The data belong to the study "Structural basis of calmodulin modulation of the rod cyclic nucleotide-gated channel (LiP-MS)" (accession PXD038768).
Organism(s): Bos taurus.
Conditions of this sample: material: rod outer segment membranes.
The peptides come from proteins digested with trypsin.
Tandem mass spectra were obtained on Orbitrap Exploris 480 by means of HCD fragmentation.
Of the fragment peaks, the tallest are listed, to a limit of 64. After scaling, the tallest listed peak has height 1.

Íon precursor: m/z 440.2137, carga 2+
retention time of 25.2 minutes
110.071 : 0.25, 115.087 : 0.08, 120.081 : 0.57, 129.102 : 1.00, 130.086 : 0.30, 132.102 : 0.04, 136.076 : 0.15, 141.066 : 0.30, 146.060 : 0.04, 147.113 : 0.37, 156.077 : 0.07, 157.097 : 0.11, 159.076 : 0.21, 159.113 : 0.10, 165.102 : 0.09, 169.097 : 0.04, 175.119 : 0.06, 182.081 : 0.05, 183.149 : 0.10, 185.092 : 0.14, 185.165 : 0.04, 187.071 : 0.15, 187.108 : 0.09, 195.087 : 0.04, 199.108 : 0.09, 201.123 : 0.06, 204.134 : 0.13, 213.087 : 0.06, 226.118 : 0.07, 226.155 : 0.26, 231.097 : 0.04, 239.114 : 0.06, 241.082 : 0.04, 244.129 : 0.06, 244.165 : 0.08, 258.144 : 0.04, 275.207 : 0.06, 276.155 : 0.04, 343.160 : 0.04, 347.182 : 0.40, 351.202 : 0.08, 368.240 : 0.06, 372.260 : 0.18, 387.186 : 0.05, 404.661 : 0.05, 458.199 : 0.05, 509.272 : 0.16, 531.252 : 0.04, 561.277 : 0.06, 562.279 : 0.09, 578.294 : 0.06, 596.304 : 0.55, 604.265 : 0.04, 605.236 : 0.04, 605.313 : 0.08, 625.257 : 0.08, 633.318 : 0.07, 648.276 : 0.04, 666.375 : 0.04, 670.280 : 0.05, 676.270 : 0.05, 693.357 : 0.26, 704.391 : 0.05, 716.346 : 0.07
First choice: ADPSGTFGK
Certainty: 0.99
Other contenders: -
Modified residues: none; Monoisotopic mass: 878.4134 Da; Error: -0.6 ppm; Matched intensity: 57%; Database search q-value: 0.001; From protein: Peroxiredoxin-5, mitochondrial (PRDX5, Q9BGI1); Organism: Bos taurus; Residues the ladder does not order: A1-D2, G5-T6
Identified fragments: [(129.102, "y1-H2O"), (120.081, "imm. F"), (596.304, "y6"), (347.182, "y7++"), (147.113, "y1"), (130.086, "y1-NH3"), (693.357, "y7"), (159.076, "a2"), (509.272, "y5"), (187.071, "b2"), (185.092, "int. PS"), (204.134, "y2"), (157.097, "int. PS-CO"), (187.108, "y2-NH3"), (351.202, "y3"), (213.087, "int. DP"), (578.294, "y6-H2O"), (343.160, "int. PSGT")]